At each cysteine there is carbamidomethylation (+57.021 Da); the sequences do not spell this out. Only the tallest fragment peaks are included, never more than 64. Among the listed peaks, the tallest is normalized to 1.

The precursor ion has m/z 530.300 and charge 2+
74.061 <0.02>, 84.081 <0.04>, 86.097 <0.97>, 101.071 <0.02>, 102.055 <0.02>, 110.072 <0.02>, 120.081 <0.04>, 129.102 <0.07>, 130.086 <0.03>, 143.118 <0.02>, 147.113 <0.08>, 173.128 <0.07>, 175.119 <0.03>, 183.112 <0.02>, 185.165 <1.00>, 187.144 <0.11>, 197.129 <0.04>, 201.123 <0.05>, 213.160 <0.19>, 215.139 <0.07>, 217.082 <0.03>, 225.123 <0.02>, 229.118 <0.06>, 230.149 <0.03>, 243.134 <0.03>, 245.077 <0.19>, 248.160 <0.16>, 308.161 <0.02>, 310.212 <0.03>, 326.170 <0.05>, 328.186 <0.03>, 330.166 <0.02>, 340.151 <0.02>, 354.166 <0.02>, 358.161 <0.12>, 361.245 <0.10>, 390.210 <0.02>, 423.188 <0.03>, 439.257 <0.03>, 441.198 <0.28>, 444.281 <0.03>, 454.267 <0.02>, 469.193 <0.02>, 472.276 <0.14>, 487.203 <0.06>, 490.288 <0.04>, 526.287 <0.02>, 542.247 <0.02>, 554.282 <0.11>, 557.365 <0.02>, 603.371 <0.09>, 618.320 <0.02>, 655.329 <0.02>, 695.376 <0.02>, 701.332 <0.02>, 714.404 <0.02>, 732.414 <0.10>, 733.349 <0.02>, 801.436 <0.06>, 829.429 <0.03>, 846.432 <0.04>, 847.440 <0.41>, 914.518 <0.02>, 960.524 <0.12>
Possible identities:
#1 VLDELT[Formyl]LTK - very likely
Modified residues: formylation on T6 | Monoisotopic mass: 1058.5859 Da | Share of listed intensity explained: 79% | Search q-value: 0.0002 | Protein's organism: Homo sapiens | Measured neutral mass: 1058.585 Da
Explained peaks:
y1: 147.11
y2: 248.16
y3: 361.25
y4: 490.29
y5: 603.37
y6: 732.41
y7: 847.44
y8: 960.52
b2: 213.16
b3: 328.19
y1-H2O: 129.10
y1-NH3: 130.09
y2-H2O: 230.15
y4-H2O: 472.28
y6-H2O: 714.40
y7-H2O: 829.43
a2: 185.17
internal LT-CO: 187.14
internal LT-H2O: 197.13
internal LD-CO: 201.12
internal LT: 215.14
internal DE-CO: 217.08
internal EL-H2O: 225.12
internal LD: 229.12
internal EL: 243.13
internal DE: 245.08
internal LDE-H2O: 340.15
internal LDE: 358.16
internal DELT[Formyl]: 487.20
Imm-T: 74.06
Imm-K-NH3: 84.08
Imm-L/I: 86.10
Imm-E: 102.06

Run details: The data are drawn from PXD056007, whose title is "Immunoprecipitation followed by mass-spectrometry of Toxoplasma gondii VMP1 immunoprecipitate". In terms of species, the sample is from Toxoplasma gondii RH. Conditions of this sample: strain: RH TIR1; material: tachyzoites grown in human foreskin fibroblasts; genotype: VMP1 auxin-inducible degron, HA-tagged; treatment: no auxin (IAA); time: 48 h post-infection; extract: anti-HA immunoprecipitate. The peptides come from proteins digested with trypsin. The instrument in this experiment was Q Exactive HF; ions were fragmented by HCD.